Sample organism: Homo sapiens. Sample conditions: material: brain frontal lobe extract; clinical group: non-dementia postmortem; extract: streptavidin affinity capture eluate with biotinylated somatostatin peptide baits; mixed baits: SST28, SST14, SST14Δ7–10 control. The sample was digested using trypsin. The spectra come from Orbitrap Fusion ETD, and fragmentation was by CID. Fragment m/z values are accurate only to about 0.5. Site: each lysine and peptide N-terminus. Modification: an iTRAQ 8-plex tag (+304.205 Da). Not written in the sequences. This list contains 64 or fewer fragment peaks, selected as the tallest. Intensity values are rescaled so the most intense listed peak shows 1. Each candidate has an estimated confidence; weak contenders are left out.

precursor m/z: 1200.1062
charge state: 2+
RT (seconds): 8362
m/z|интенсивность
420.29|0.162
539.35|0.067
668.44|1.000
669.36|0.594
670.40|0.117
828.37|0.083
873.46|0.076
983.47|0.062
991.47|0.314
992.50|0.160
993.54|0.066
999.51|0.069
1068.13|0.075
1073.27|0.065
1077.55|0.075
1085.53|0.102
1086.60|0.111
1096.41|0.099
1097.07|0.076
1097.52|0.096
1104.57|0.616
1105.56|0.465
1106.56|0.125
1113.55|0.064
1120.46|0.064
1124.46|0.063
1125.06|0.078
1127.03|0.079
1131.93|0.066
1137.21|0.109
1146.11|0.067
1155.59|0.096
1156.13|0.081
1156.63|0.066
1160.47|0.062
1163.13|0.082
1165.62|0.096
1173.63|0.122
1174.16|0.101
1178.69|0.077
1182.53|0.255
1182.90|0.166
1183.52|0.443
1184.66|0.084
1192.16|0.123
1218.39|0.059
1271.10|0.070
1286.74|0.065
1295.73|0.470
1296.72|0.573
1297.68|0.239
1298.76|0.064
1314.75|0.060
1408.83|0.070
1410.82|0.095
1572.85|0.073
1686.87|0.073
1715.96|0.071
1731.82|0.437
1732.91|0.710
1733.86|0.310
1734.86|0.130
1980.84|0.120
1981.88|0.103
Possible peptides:
1. DFFNYLPLSSQDPAPVRE (0.85)
Mods: only the fixed ones; Chemical formula: C103[13C]7H163N26[15N]O33; Theoretical neutral mass: 2398.2112 Da; Intensity explained: 49%; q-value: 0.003; Protein match: Propionyl-CoA carboxylase beta chain, mitochondrial (PCCB, P05166); Position in protein: 273-290; Protein's organism: Homo sapiens; Measured neutral mass: 2398.198 Da
Peak assignments:
420.29: b1
539.35: a2
668.44: y6
828.37: b4
991.47: b5
992.50: b5 M+1
1085.53: y10
1086.60: b6-H2O
1104.57: b6
1105.56: b6 M+1
1173.63: a7
1183.52: b7-H2O
1286.74: a8
1295.73: y12
1296.72: b8-H2O
1314.75: b8
1408.83: y13
1731.82: b12